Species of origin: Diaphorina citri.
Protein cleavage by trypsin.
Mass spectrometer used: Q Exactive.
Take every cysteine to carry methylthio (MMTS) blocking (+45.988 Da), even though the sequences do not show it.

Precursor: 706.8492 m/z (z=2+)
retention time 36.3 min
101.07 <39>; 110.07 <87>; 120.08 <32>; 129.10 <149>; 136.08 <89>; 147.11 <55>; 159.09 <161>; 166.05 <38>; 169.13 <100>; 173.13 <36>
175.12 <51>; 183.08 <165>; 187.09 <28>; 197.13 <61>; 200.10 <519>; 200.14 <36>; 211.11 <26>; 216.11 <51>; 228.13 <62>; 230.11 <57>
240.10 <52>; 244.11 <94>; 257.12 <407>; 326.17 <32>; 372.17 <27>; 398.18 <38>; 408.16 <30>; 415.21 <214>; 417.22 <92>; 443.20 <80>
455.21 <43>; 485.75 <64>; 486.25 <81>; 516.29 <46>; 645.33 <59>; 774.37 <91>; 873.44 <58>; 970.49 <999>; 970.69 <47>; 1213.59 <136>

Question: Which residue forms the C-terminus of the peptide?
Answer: Arginine (R)

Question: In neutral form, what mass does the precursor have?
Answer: M = (m/z − 1.00728) × 2 = 1411.684 Da.

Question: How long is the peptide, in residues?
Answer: A total of 13 residues.

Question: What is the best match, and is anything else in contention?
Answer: AQGWPVEEVGQGR
Match confidence: very high, 99%
Other contenders: none found

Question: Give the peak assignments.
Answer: Q immonium = 101.07, W immonium = 159.09, PV-CO internal = 169.13, y1 = 175.12, b2-NH3 = 183.08, PV internal = 197.13, b2 = 200.10, GW-CO internal = 216.11, b3-NH3 = 240.10, GW internal = 244.11, b3 = 257.12, PVE internal = 326.17, QGW internal = 372.17, a4 = 415.21, y4 = 417.22, b4 = 443.20, PVEE internal = 455.21, y9^2+ = 485.75, y5 = 516.29, y6 = 645.33, y7 = 774.37, y8 = 873.44, y9 = 970.49, y11 = 1213.59

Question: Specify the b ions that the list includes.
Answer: b2, b3 and b4.

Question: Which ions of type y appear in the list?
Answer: y1, y4, y5, y6, y7, y8, y9 and y11.